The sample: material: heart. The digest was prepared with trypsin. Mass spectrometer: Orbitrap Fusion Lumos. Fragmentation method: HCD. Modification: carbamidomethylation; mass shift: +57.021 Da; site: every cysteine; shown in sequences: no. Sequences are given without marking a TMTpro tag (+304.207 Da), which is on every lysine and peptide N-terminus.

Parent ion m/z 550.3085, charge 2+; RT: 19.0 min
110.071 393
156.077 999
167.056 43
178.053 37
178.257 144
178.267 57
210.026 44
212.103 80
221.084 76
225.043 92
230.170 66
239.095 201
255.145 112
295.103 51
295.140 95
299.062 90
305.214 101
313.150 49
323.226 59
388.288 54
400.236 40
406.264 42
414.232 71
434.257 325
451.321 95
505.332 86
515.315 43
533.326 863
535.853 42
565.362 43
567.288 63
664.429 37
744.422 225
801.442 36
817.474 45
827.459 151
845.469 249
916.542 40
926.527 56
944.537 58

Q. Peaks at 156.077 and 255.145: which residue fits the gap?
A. Here the gap is 99.068, a match for valine (V) with its residue mass of 99.068.

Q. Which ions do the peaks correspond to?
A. 156.077 -> y1, 533.326 -> b2, 110.071 -> imm. H, 434.257 -> b1, 845.469 -> b5, 744.422 -> b4, 827.459 -> b5-H2O, 255.145 -> y2, 305.214 -> cleaved tag, 295.140 -> int. PNT-H2O, 505.332 -> a2, 212.103 -> int. PN, 567.288 -> y5, 944.537 -> b6, 926.527 -> b6-H2O, 313.150 -> int. PNT, 817.474 -> a5, 515.315 -> b2-H2O, 406.264 -> a1, 916.542 -> a6

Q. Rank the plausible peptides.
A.
1. EVPNTVH - confident, 98%

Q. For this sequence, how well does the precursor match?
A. Calc. m/z 550.3070, error +2.8 ppm.